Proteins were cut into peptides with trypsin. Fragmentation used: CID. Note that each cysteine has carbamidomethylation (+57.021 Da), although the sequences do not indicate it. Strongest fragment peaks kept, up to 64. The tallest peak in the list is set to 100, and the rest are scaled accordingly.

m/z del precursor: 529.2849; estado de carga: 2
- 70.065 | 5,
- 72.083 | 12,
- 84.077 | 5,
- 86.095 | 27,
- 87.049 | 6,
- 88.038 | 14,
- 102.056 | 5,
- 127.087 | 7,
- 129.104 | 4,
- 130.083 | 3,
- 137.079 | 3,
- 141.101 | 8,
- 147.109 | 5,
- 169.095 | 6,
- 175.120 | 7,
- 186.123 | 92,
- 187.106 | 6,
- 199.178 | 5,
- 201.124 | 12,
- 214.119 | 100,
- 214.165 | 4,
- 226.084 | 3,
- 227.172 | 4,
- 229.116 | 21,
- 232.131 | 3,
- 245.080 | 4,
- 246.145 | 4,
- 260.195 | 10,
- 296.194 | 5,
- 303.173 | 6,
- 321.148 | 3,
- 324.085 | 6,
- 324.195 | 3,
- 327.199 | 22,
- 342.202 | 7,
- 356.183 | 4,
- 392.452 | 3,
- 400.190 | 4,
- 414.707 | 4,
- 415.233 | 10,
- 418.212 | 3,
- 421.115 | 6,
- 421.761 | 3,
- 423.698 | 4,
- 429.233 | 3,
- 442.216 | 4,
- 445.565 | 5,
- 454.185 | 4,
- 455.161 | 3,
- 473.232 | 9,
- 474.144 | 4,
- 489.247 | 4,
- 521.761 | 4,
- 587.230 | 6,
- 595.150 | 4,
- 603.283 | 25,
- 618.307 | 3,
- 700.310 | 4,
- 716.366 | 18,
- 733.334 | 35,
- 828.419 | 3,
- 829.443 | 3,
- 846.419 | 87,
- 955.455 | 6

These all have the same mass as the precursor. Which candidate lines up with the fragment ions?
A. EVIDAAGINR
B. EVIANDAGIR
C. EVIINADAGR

C; EVIINADAGR.

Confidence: confident, 99%
Interpreted peaks:
72.083: imm V
86.095: imm L/I
88.038: imm D
102.056: a1
175.120: y1
201.124: a2
229.116: b2
303.173: y3
324.195: b3-H2O
342.202: b3
400.190: y4-H2O
415.233: y8(2+)
418.212: y4
489.247: y5
603.283: y6
716.366: y7
829.443: y8
Likely also present: NVIDENDIK [z=2] - b2 214.119, y2 260.195, b3 327.199, y5 618.307, y6 733.334, y7 846.419